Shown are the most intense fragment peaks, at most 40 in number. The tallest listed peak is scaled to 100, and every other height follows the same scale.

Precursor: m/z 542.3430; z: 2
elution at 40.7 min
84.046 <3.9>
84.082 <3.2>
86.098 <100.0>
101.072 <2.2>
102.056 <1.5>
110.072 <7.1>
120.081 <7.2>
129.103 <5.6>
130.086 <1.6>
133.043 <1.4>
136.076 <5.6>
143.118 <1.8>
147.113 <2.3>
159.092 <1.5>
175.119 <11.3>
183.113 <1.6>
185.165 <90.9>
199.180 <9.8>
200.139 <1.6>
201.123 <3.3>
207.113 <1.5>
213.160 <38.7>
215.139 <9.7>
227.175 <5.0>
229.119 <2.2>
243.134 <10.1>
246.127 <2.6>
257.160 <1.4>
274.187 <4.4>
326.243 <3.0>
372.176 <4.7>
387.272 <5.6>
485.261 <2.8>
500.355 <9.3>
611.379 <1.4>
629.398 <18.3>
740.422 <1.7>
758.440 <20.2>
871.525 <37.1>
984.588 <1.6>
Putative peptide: VILEELIVR
Estimated probability: 0.99
Alternative assignments: none
Modifications: none
Monoisotopic mass: 1082.6699 Da
Share of listed intensity explained: 87%
Cleavages seen: 7 of 8
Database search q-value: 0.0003
From protein: UDP-glucuronosyltransferase 2A3 (UGT2A3, Q6UWM9)
Residues: 41-49
Protein's organism: Homo sapiens
Measured neutral mass: 1082.671 Da
Order not fixed by the main ion series: V1-I2
Fragment matches:
84.046 <3.9> immonium E-H2O
84.082 <3.2> ?
86.098 <100.0> immonium L/I
101.072 <2.2> ?
102.056 <1.5> immonium E
110.072 <7.1> ?
120.081 <7.2> ?
129.103 <5.6> ?
130.086 <1.6> ?
133.043 <1.4> ?
136.076 <5.6> ?
143.118 <1.8> ?
147.113 <2.3> ?
159.092 <1.5> ?
175.119 <11.3> y(1)
183.113 <1.6> ?
185.165 <90.9> a(2)
199.180 <9.8> internal IL-CO
200.139 <1.6> ?
201.123 <3.3> ?
207.113 <1.5> ?
213.160 <38.7> b(2)
215.139 <9.7> internal LE-CO
227.175 <5.0> internal IL
229.119 <2.2> ?
243.134 <10.1> internal LE
246.127 <2.6> ?
257.160 <1.4> y(2)-NH3
274.187 <4.4> y(2)
326.243 <3.0> b(3)
372.176 <4.7> internal LEE
387.272 <5.6> y(3)
485.261 <2.8> internal ILEE
500.355 <9.3> y(4)
611.379 <1.4> ?
629.398 <18.3> y(5)
740.422 <1.7> ?
758.440 <20.2> y(6)
871.525 <37.1> y(7)
984.588 <1.6> ?

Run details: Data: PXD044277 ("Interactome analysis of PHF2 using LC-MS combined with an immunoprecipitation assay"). The material is from Homo sapiens. The sample: strain: HepG2; material: cells; genotype: overexpression of Flag/SBP-tagged PHF2; extract: streptavidin affinity pull-down; treatment: bait: Flag/SBP-PHF2. Protein cleavage by trypsin. Spectra were acquired by HCD fragmentation; the instrument was Q Exactive.